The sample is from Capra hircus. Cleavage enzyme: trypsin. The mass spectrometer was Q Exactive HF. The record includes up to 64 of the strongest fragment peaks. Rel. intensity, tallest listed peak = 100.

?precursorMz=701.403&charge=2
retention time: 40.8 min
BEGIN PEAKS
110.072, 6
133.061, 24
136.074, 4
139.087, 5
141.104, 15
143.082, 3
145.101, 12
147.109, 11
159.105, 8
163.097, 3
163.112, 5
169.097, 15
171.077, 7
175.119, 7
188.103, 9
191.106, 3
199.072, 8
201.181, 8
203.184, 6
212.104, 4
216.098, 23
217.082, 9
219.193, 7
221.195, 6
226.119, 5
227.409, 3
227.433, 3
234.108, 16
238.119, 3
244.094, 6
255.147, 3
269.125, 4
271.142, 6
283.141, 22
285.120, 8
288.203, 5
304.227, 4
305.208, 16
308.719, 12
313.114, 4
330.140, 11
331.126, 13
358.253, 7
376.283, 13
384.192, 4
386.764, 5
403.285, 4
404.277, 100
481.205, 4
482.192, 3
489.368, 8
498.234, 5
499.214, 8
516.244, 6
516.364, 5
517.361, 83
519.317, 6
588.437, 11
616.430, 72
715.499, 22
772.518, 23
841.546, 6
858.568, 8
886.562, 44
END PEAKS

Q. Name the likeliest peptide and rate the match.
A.
1. [+304.2054]-VIVVGNPANTN - 0.99

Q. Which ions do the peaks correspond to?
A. 133.061: y1; 169.097: int PA; 212.104: int NP; 216.098: y2-H2O; 217.082: y2-NH3; 234.108: y2; 269.125: int GNP; 283.141: int NPA; 330.140: y3-H2O; 331.126: y3-NH3; 376.283: a1; 404.277: b1; 489.368: a2; 498.234: y5-H2O; 499.214: y5-NH3; 516.244: y5; 517.361: b2; 588.437: a3; 616.430: b3; 715.499: b4; 772.518: b5; 858.568: a6; 886.562: b6

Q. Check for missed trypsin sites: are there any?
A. Missed sites: 0.